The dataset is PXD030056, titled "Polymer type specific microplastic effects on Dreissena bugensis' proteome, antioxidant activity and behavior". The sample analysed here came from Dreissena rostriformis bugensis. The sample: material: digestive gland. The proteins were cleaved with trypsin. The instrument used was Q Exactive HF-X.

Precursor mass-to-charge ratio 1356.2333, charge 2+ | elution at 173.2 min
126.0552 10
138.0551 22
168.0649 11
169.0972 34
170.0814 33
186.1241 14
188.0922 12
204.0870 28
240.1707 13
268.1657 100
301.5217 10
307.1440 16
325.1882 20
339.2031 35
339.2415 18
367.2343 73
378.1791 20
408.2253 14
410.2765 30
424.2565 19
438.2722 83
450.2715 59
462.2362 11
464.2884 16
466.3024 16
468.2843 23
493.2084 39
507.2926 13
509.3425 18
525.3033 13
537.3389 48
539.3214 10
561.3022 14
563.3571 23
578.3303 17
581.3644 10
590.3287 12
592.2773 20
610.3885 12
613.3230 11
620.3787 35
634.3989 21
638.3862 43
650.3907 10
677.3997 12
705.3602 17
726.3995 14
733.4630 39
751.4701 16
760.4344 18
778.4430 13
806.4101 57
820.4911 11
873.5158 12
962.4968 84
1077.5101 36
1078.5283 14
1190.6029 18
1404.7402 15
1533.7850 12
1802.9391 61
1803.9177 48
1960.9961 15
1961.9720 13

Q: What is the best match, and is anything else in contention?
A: GLPAVVTISAPATETLIDGVTLVDAC[Carbamidomethyl]K
Confidence in the match: secure

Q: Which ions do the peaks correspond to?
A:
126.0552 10 ?
138.0551 22 ?
168.0649 11 ?
169.0972 34 internal PA
170.0814 33 ?
186.1241 14 ?
188.0922 12 ?
204.0870 28 ?
240.1707 13 a3
268.1657 100 b3
301.5217 10 ?
307.1440 16 y2
325.1882 20 ?
339.2031 35 b4
339.2415 18 ?
367.2343 73 internal PAVV
378.1791 20 y3
408.2253 14 ?
410.2765 30 a5
424.2565 19 ?
438.2722 83 b5
450.2715 59 ?
462.2362 11 ?
464.2884 16 ?
466.3024 16 ?
468.2843 23 internal PAVVT
493.2084 39 y4
507.2926 13 ?
509.3425 18 a6
525.3033 13 ?
537.3389 48 b6
539.3214 10 ?
561.3022 14 ?
563.3571 23 ?
578.3303 17 ?
581.3644 10 internal PAVVTI
590.3287 12 ?
592.2773 20 y5
610.3885 12 a7
613.3230 11 internal PATETL
620.3787 35 b7-18
634.3989 21 ?
638.3862 43 b7
650.3907 10 ?
677.3997 12 ?
705.3602 17 y6
726.3995 14 ?
733.4630 39 b8-18
751.4701 16 b8
760.4344 18 ?
778.4430 13 ?
806.4101 57 y7
820.4911 11 b9-18
873.5158 12 ?
962.4968 84 y9
1077.5101 36 ?
1078.5283 14 ?
1190.6029 18 y11
1404.7402 15 y13
1533.7850 12 y14
1802.9391 61 y17
1803.9177 48 ?
1960.9961 15 y19
1961.9720 13 ?

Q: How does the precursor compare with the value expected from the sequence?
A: The expected m/z is 1356.2304, making the error +2.1 ppm.

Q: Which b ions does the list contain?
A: b3, b4, b5, b6, b7 and b8.

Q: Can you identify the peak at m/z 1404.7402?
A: m/z 1404.7402 is labelled y13, which refers to the last 13 residues (TLIDGVTLVDACK), charge 1+.